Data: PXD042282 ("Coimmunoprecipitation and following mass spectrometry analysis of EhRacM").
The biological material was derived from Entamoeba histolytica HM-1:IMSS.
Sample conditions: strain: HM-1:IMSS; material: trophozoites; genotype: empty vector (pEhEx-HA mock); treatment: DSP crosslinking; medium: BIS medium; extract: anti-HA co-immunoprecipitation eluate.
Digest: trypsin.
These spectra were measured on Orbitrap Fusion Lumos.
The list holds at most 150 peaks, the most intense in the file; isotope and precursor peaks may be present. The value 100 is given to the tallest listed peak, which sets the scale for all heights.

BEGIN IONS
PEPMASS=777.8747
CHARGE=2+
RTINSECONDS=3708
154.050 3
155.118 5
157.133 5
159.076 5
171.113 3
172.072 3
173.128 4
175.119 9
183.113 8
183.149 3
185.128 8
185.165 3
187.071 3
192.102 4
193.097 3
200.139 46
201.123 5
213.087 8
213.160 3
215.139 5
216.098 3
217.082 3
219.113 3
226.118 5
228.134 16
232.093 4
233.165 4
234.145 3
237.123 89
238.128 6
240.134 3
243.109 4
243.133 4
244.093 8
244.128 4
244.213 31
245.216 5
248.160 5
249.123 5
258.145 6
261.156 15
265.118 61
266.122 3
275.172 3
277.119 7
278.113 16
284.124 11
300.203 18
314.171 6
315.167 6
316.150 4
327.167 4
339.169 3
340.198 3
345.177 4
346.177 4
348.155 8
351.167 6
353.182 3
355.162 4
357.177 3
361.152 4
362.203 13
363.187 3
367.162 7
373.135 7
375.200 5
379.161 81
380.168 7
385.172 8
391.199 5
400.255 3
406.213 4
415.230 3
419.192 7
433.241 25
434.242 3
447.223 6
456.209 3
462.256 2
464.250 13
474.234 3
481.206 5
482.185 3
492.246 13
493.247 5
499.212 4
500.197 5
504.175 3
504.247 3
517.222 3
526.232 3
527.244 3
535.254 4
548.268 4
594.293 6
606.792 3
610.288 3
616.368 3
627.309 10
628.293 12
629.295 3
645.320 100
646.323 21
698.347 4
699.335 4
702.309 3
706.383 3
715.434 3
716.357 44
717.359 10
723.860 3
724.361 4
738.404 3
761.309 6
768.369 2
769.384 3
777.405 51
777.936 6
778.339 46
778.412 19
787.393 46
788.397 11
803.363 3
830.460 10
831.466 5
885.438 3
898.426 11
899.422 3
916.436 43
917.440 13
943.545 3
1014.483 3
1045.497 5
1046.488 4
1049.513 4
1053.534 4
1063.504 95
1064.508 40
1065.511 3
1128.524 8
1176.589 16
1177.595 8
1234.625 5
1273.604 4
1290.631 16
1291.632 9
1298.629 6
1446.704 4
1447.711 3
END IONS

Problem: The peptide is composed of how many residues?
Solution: 14 residues.

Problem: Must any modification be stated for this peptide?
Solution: No, none to report.

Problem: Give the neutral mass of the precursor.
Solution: The neutral mass is 1553.735 Da, from (m/z − 1.00728) × 2.

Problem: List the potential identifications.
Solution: TYNIFEAAPDATNK (very high)

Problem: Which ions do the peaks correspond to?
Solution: 261.156: y2, 362.203: y3, 433.241: y4, 548.268: y5, 645.320: y6, 716.357: y7, 787.393: y8, 916.436: y9, 1063.504: y10, 1176.589: y11, 1290.631: y12, 265.118: b2, 379.161: b3, 492.246: b4, 244.128: y2-NH3, 345.177: y3-NH3, 415.230: y4-H2O, 627.309: y6-H2O, 628.293: y6-NH3, 698.347: y7-H2O, 699.335: y7-NH3, 769.384: y8-H2O, 898.426: y9-H2O, 1045.497: y10-H2O, 1273.604: y12-NH3, 361.152: b3-H2O, 474.234: b4-H2O, 237.123: a2, 351.167: a3, 464.250: a4, 159.076: int DA-CO, 187.071: int DA, 200.139: int NI-CO, 213.087: int PD, 216.098: int TN, 228.134: int NI, 240.134: int AAP, 249.123: int FE-CO, 277.119: int FE, 278.113: int YN, 284.124: int APD, 348.155: int FEA, 355.162: int AAPD, 375.200: int NIF, 385.172: int PDAT, 391.199: int YNI, 419.192: int FEAA, 499.212: int PDATN, 504.247: int NIFE, 238.128: a2 isotope, 266.122: b2 isotope, 380.168: b3 isotope, 434.242: y4 isotope, 493.247: b4 isotope, 629.295: y6-NH3 isotope, 646.323: y6 isotope, 717.359: y7 isotope, 788.397: y8 isotope, 899.422: y9-H2O isotope, 917.440: y9 isotope, 1064.508: y10 isotope, 1065.511: y10 2nd isotope, 1177.595: y11 isotope, 1291.632: y12 isotope